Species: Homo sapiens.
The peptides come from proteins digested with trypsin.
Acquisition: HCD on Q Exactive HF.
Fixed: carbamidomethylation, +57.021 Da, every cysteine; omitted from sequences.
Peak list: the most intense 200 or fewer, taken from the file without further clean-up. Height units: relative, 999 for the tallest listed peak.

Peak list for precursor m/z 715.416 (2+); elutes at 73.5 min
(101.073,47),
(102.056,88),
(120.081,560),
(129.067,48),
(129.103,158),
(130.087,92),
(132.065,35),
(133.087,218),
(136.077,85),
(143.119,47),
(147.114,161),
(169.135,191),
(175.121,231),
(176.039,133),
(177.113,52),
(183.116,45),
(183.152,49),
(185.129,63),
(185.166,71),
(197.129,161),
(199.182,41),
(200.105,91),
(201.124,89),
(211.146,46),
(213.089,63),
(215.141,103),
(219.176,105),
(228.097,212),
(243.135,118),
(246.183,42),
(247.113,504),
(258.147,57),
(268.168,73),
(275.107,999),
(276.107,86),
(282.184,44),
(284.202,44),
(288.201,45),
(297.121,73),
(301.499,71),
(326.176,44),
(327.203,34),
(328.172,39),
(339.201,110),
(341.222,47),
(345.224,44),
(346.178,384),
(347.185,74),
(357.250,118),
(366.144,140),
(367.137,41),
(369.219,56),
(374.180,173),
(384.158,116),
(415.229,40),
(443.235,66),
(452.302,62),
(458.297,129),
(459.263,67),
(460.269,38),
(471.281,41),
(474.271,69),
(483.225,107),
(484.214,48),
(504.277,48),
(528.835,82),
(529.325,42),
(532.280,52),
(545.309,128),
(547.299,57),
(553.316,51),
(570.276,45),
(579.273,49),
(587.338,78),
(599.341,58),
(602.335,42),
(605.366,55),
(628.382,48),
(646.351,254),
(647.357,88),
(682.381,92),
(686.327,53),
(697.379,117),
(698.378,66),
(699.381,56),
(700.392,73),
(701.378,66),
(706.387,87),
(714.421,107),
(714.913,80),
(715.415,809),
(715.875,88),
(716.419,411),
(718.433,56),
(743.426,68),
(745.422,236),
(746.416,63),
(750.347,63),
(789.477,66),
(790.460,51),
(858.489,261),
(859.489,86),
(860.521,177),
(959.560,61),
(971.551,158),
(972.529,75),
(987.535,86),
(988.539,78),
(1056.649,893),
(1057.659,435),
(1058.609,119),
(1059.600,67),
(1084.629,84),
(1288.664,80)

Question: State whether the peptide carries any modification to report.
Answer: Reportable modification: yes; formylation on the N-terminus and oxidation on M1.

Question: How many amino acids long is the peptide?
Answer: A total of 13 residues.

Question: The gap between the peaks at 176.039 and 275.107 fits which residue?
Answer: It works out to 99.068, which fits valine (V) (residue mass 99.068).

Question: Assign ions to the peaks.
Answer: 147.114 [y1+]; 357.250 [y3+]; 458.297 [y4+]; 605.366 [y5+]; 789.477 [y7+]; 860.521 [y8+]; 1056.649 [y10+]; 528.835 [y10++]; 176.039 [b1+]; 275.107 [b2+]; 374.180 [b3+]; 972.529 [b9+]; 129.103 [y1-H2O+]; 130.087 [y1-NH3+]; 247.113 [a2+]; 346.178 [a3+]; 715.415 [precursor++]; 268.168 [internal PVA]; 339.201 [internal PVAA]; 459.263 [internal LFTP]; 120.081 [imm. F]; 347.185 [a3+ M+1]; 460.269 [internal LFTP M+1]; 1057.659 [y10+ M+1]

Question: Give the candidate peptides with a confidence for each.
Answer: (fo)-M(ox)VVPVAALFTPLK
Certainty: 90%